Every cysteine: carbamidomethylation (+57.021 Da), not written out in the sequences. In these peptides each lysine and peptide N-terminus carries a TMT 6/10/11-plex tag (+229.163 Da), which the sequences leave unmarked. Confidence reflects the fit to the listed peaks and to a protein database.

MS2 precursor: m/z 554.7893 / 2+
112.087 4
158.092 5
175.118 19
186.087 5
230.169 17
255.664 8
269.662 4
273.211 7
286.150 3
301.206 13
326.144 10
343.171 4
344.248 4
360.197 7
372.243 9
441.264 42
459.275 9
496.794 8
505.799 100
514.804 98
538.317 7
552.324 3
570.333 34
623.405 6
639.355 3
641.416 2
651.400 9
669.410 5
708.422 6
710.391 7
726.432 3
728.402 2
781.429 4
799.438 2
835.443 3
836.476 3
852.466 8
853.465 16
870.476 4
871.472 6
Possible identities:
* AAS(ph)PLGQR: 99%
Mods: phosphorylation on S3 | Chemical formula: C41[13C]4H79N13[15N]O16P | Calculated monoisotopic mass: 1107.5641 Da | Matched intensity: 60% | Backbone bonds with an ion: 5 of 7 | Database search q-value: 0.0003 | Taxon: Chlamydomonas reinhardtii | Neutral mass: 1107.564 Da
Assigned peaks:
112.087 4 imm(R-NH3)
158.092 5 y1-NH3
175.118 19 y1
186.087 5 internal-GQ
230.169 17 intact tag
255.664 8 ?
269.662 4 ?
273.211 7 a1
286.150 3 y2-NH3
301.206 13 b1
326.144 10 ?
343.171 4 y3-NH3
344.248 4 a2
360.197 7 y3
372.243 9 b2
441.264 42 b3-H3PO4
459.275 9 ?
496.794 8 ?
505.799 100 precursor-H3PO4++
514.804 98 ?
538.317 7 b4-H3PO4
552.324 3 ?
570.333 34 y5
623.405 6 ?
639.355 3 y6-H3PO4
641.416 2 ?
651.400 9 b5-H3PO4
669.410 5 ?
708.422 6 b6-H3PO4
710.391 7 y7-H3PO4
726.432 3 ?
728.402 2 ?
781.429 4 ?
799.438 2 ?
835.443 3 ?
836.476 3 b7-H3PO4
852.466 8 ?
853.465 16 ?
870.476 4 ?
871.472 6 ?

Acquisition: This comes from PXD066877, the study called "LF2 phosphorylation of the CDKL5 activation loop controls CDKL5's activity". The sample was obtained from Chlamydomonas reinhardtii. Conditions of this sample: method: TMT 6-plex, Q Exactive Plus. enzyme=trypsin. Peptide fragmentation: HCD.